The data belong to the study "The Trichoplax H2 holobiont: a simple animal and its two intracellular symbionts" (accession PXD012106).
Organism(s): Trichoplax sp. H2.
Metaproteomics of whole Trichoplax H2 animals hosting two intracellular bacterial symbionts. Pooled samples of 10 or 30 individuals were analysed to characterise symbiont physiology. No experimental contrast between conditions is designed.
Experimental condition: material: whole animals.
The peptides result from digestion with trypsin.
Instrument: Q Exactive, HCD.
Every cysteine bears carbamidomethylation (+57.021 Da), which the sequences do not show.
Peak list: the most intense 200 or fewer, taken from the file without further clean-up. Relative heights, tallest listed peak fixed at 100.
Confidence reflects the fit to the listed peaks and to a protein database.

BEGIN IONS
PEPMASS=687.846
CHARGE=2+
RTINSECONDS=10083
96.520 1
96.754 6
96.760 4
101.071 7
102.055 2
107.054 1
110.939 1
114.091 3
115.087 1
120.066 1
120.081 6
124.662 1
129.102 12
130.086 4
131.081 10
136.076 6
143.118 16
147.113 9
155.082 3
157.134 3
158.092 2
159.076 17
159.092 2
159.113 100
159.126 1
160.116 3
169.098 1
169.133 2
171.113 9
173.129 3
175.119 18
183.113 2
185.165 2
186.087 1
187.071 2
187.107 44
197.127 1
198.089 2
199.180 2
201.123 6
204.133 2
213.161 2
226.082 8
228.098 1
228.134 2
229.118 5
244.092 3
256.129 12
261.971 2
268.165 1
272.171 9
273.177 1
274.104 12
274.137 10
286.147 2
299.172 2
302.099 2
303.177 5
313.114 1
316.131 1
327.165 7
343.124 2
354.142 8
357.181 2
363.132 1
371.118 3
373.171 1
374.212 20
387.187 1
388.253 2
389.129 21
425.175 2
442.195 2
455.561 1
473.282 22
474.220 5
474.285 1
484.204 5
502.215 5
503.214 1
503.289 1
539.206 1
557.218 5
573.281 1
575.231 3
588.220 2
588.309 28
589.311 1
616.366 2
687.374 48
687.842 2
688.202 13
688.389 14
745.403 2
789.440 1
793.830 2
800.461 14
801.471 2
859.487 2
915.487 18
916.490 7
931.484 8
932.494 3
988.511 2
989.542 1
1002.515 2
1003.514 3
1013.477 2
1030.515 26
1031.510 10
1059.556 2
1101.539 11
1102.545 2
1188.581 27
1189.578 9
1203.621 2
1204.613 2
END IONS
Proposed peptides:
#1 SVSADDIVDVAQR, 0.99
Modified residues: none
Matched intensity: 65%
Bonds covered: 10 of 12
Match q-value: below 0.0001
Measured neutral mass: 1373.677 Da
Residues the ladder does not order: S1-V2, I7-V8
Labelled peaks:
* 101.07 = immonium Q
* 131.08 = int(SA-CO)
* 143.12 = int(VA-CO)
* 158.09 = y1-NH3
* 159.08 = int(SA)
* 159.11 = a2
* 160.12 = a2 isotope
* 169.10 = b2-H2O
* 171.11 = int(VA)
* 175.12 = y1
* 185.17 = int(IV-CO)
* 187.07 = int(AD)
* 187.11 = b2
* 201.12 = int(DI-CO)
* 213.16 = int(IV)
* 229.12 = int(DI)
* 256.13 = b3-H2O
* 274.10 = int(SAD)
* 274.14 = b3
* 286.15 = y2-NH3
* 299.17 = int(VAQ)
* 302.10 = int(ADD)
* 303.18 = y2
* 327.17 = b4-H2O
* 373.17 = int(VSAD)
* 374.21 = y3
* 389.13 = int(SADD)
* 442.20 = b5-H2O
* 473.28 = y4
* 474.29 = y4 isotope
* 557.22 = b6-H2O
* 575.23 = b6
* 588.31 = y5
* 589.31 = y5 isotope
* 687.84 = prec++
* 800.46 = y7
* 801.47 = y7 isotope
* 915.49 = y8
* 916.49 = y8 isotope
* 1030.52 = y9
* 1031.51 = y9 isotope
* 1188.58 = y11
* 1189.58 = y11 isotope